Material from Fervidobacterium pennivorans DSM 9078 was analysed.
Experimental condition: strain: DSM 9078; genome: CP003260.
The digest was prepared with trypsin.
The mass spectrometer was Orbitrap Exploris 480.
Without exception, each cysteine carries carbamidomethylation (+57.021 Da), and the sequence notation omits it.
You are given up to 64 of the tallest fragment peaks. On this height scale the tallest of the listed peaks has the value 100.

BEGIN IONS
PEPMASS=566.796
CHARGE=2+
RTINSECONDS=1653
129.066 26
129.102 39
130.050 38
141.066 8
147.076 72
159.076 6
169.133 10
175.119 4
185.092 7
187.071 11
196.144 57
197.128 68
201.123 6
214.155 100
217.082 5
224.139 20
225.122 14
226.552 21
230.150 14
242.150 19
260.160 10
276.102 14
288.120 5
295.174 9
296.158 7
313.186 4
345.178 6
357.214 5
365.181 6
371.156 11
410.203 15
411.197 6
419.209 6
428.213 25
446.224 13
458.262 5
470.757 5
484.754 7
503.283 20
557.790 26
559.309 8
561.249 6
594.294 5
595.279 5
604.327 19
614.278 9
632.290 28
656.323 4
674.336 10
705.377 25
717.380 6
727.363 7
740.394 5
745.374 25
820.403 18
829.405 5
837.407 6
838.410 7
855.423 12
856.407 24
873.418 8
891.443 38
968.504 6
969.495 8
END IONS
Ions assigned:
ion	m/z
y1 +Q	147.076
y2 +L	260.160
y4 +KD	503.283
y5 +T	604.327
y6 +T	705.377
y7 +D	820.403
y8 +A	891.443
y8(2+)	446.224
b2 +QI	242.150
b3 +A	313.186
b4 +D	428.213
y1-H2O	129.066
y1-NH3	130.050
b2-H2O	224.139
b2-NH3	225.122
b3-H2O	295.174
b3-NH3	296.158
b4-H2O	410.203
b7-H2O	740.394
b8-H2O	855.423
b8-NH3	856.407
b9-H2O	968.504
b9-NH3	969.495
b9-H2O(2+)	484.754
a2	214.155
precursor-H2O(2+)	557.790
internal AD-CO	159.076
internal AD	187.071
internal DT	217.082
internal TK	230.150
internal ADT	288.120
internal TKD	345.178
internal KDL	357.214
internal TKDL	458.262
Best candidate: QIADTTKDLQ
Conf.: secure
Mods: none | Elemental formula: C47H81N13O19 | Intensity explained: 61% | Bond coverage: 7 of 9 | Protein: S-layer protein (Ferpe_1923, H9UEM9) | Position in protein: 172-181 | Organism: Fervidobacterium pennivorans | Termini: one end was not made by the enzyme | Order not fixed by the main ion series: Q1-I2, K7-D8